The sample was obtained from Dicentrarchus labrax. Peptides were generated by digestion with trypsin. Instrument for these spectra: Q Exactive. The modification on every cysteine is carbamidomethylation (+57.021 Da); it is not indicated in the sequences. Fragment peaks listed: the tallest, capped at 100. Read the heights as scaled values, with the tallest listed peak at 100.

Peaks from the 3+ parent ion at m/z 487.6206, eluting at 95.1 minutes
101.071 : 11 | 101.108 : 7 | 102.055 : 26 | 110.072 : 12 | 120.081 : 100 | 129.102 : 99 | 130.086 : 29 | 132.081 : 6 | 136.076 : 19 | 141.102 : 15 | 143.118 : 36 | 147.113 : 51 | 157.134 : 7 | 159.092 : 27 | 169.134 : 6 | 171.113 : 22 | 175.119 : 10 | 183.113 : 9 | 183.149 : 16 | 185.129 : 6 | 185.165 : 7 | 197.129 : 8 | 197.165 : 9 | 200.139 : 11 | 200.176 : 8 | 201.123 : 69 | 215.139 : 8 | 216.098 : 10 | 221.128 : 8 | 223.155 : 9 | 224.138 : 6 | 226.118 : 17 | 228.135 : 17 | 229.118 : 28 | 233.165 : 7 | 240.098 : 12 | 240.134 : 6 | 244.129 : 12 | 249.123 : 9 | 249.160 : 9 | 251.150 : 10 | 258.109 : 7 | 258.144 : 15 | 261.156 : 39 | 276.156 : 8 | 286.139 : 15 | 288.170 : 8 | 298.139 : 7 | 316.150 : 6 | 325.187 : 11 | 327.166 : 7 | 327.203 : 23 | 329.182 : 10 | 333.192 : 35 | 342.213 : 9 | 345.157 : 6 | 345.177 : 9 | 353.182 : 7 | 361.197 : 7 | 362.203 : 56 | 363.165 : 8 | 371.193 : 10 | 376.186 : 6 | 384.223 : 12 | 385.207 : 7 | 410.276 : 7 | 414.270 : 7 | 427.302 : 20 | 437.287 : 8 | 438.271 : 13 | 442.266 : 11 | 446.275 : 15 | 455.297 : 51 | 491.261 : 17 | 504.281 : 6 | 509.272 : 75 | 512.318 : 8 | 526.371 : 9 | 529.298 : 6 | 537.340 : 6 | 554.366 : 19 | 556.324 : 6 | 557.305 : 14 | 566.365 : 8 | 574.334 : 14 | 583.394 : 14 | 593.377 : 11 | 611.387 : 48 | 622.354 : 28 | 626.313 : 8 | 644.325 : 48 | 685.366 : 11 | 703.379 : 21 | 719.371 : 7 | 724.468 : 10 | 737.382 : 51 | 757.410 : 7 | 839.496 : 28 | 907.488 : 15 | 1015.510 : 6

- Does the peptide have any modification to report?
  No.

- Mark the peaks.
  101.108,a1
120.081,imm(F)
129.102,y1-18
130.086,y1-17
143.118,int GI-28
147.113,y1
171.113,int GI
200.139,int NL-28
200.176,a2
201.123,int ID-28
216.098,int TN
221.128,int FT-28
228.135,int NL
229.118,int ID
244.129,y2-17
249.123,int FT
261.156,y2
286.139,int GID
325.187,b3-17
327.203,int VNL
342.213,b3
345.157,int FTN-18
345.177,y3-17
362.203,y3
363.165,int FTN
376.186,int DIF
384.223,int NLVG
385.207,int VGID
427.302,a4
437.287,b4-18
438.271,b4-17
455.297,b4
491.261,y4-18
509.272,y4
526.371,a5
537.340,b5-17
554.366,b5
583.394,a6
593.377,b6-18
611.387,b6
622.354,y5
719.371,y6-18
724.468,b7
737.382,y6
839.496,b8
907.488,y8

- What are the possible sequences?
  KVNLVGIDIFTNK
Est. probability: 99%

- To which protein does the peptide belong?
  Eukaryotic translation initiation factor 5A (A0A8C4F0L8), residues 56 to 68 (shared; other genes: 1).

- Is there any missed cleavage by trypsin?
  1, C-terminal to K1.

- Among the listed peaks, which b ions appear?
  b3, b4, b5, b6, b7 and b8.

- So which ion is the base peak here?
  The ion imm(F) gives the peak at m/z 120.081; it corresponds to the immonium ion of phenylalanine.